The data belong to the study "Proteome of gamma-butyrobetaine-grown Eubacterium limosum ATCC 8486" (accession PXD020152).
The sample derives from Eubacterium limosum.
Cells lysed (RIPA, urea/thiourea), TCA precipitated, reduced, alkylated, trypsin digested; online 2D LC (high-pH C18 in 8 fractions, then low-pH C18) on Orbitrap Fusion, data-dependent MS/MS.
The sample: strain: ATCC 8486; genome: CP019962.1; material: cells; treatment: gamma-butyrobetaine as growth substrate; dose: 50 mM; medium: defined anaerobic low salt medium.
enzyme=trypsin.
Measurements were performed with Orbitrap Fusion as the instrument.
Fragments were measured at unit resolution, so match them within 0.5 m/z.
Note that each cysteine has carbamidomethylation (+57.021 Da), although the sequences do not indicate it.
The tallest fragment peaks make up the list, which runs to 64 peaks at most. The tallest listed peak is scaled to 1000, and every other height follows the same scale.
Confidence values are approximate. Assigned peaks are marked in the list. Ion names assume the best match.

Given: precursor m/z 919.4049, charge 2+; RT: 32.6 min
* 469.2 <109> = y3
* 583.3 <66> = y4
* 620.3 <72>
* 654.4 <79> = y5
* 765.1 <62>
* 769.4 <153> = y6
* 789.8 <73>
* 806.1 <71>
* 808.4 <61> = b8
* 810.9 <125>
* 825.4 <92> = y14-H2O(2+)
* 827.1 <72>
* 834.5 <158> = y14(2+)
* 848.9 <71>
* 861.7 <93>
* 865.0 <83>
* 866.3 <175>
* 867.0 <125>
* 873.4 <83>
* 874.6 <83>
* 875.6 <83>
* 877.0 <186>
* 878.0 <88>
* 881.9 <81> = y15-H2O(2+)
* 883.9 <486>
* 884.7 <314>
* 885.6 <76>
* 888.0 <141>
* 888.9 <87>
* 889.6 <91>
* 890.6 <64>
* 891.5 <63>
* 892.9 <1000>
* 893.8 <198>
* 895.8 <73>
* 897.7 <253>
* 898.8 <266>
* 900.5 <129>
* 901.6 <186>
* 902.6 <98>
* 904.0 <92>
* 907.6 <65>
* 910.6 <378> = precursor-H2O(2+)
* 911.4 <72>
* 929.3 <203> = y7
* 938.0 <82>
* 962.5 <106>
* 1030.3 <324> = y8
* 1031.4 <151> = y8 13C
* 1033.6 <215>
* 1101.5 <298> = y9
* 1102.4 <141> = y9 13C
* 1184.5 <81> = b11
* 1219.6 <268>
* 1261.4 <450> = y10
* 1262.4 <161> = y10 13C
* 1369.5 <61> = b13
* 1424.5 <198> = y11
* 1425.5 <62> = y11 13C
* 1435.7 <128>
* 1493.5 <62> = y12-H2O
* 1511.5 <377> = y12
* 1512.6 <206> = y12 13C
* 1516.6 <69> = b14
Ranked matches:
* GLGVSYCATCDANFFR (99%)
Mods: only the fixed ones
Explained intensity: 40%
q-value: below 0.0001